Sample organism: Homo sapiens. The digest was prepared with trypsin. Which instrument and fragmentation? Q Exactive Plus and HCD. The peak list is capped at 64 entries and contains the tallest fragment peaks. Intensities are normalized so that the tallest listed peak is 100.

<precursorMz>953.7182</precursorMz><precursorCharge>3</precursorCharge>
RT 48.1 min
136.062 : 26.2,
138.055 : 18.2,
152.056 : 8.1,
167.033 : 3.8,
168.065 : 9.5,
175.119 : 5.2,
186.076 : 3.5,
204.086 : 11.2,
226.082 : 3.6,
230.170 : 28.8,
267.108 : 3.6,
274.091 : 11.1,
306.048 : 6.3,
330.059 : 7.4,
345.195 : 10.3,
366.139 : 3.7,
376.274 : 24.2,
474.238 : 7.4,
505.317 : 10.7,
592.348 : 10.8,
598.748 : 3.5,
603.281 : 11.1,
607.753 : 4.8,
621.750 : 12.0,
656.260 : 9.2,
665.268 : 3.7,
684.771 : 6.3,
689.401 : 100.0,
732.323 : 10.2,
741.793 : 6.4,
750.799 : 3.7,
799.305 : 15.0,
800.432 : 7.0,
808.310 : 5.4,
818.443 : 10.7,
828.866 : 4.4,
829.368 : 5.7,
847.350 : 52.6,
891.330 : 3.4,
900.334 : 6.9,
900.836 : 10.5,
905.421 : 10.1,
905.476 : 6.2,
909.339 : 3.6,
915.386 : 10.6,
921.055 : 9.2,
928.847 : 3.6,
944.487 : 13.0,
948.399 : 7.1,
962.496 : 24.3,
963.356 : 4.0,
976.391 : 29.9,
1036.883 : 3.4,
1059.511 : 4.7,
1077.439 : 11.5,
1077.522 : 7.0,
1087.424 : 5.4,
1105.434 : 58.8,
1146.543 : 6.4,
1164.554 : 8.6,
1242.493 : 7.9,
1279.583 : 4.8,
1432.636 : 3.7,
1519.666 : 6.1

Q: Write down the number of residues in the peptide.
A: 21 amino acid residues.

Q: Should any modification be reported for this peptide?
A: Yes. On the peptide: a TMT 6/10/11-plex tag on the N-terminus, phosphorylation on S9 and a TMT 6/10/11-plex tag on K21.

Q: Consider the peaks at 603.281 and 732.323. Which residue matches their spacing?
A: Gap of 129.042 observed, consistent with residue mass 129.043 for glutamate (E).

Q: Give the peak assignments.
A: {"y1": 376.274, "y2": 505.317, "y3": 592.348, "y4": 689.401, "y5": 818.443, "y6": 905.476, "y7": 962.496, "y8": 1077.522, "y9": 1164.554, "y10": 1279.583, "b1": 345.195, "b2": 474.238, "b3": 603.281, "b4": 732.323, "b5": 847.350, "b6": 976.391, "b7": 1105.434, "b8": 1242.493, "b8²⁺": 621.750, "y5-H2O": 800.432, "y7-H2O": 944.487, "y8-H2O": 1059.511, "y9-H2O": 1146.543, "y12-H2O": 1432.636, "y13-H3PO4": 1519.666, "y14-H3PO4²⁺": 828.866, "b7-H2O": 1087.424, "b9-H3PO4²⁺": 656.260, "b10-H3PO4²⁺": 684.771, "b11-H3PO4²⁺": 741.793, "b12-H3PO4²⁺": 799.305, "b14-H3PO4²⁺": 900.334, "b15-H3PO4²⁺": 928.847, "b17-H3PO4²⁺": 1036.883, "a6": 948.399, "a7": 1077.439, "precursor-H3PO4³⁺": 921.055, "internal EH": 267.108, "tag ion": 230.170, "y14-H3PO4²⁺ M+1": 829.368, "b14-H3PO4²⁺ M+1": 900.836}

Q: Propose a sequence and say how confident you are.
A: (tmt)-DEEEDEEHS(ph)GNDSDGSEPSEK(tmt)
Probability: 99%

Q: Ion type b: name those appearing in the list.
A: b1, b2, b3, b4, b5, b6, b7 and b8.